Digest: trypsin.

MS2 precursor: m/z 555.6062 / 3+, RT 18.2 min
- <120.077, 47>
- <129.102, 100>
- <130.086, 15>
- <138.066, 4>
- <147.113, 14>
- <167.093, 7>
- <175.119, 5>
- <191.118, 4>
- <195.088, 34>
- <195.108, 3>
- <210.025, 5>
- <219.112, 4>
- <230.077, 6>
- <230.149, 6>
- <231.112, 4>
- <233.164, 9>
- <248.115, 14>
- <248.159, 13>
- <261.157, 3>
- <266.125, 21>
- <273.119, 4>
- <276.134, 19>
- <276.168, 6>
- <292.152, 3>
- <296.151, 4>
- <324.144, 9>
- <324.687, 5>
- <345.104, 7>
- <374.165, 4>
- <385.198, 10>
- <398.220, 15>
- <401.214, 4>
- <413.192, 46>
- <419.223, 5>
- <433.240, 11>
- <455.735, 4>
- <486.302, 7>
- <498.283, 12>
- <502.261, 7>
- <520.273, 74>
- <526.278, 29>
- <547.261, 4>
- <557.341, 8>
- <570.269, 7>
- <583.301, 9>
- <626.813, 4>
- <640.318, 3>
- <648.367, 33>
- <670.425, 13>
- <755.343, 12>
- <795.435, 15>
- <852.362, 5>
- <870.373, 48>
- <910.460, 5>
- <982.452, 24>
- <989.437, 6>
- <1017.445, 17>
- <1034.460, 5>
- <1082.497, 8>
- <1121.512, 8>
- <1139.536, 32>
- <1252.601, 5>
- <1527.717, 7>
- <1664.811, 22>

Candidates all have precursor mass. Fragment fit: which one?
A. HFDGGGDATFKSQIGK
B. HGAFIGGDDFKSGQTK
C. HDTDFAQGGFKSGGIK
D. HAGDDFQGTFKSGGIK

Option: B; peptide: HGAFIGGDDFKSGQTK. The matched b and y ions number 2 for A, 25 for B, 2 for C and 3 for D.

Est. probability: 0.99
Peaks accounted for: y1 at 147.113; y2 at 248.159; y4 at 433.240; y5 at 520.273; y6 at 648.367; y6^2+ at 324.687; y7 at 795.435; y7^2+ at 398.220; y8 at 910.460; y8^2+ at 455.735; y10 at 1082.497; y11 at 1139.536; y11^2+ at 570.269; y12 at 1252.601; y12^2+ at 626.813; b2 at 195.088; b3 at 266.125; b4 at 413.192; b5 at 526.278; b6 at 583.301; b6^2+ at 292.152; b7 at 640.318; b8 at 755.343; b9 at 870.373; b10 at 1017.445; y1-H2O at 129.102; y1-NH3 at 130.086; y2-H2O at 230.149; y5-H2O at 502.261; y11-H2O at 1121.512; b3-H2O at 248.115; b9-H2O at 852.362; a2 at 167.093; a4 at 385.198; a5 at 498.283; internal AF-CO at 191.118; internal AF at 219.112; internal GGD at 230.077; internal SGQ at 273.119; internal GAF at 276.134; internal FK at 276.168; internal GGDD at 345.104; internal SGQT at 374.165; internal KSGQ at 401.214